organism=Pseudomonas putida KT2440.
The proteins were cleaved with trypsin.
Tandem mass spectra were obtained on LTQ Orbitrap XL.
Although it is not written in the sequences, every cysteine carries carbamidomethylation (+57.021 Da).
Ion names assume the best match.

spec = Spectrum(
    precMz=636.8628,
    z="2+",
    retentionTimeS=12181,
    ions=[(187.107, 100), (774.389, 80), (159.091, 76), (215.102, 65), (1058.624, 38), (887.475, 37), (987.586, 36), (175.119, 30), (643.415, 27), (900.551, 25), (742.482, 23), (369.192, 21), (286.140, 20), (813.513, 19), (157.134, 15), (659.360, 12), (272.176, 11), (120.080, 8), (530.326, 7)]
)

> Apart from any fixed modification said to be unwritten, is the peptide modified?
The answer is no.

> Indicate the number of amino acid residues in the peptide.
Residue count: 12.

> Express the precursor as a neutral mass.
1271.711 Da = 2 × (m/z − 1.00728).

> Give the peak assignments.
a2	187.11
b2	215.10
y10	1058.62
y9	987.59
y1	175.12
y5	643.42
y8	900.55
y6	742.48
b3	286.14
y7	813.51
y4	530.33

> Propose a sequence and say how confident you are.
DVASSAVLELIR
P(correct): 99%

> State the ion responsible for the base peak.
The peak at m/z 187.107 belongs to a2, i.e. the first 2 residues (DV), charge 1+, minus CO.

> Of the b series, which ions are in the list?
b2 and b3.

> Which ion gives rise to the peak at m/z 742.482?
The ion at m/z 742.482 is y6, corresponding to the last 6 residues (VLELIR), charge 1+.

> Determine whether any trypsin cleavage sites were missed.
It has none.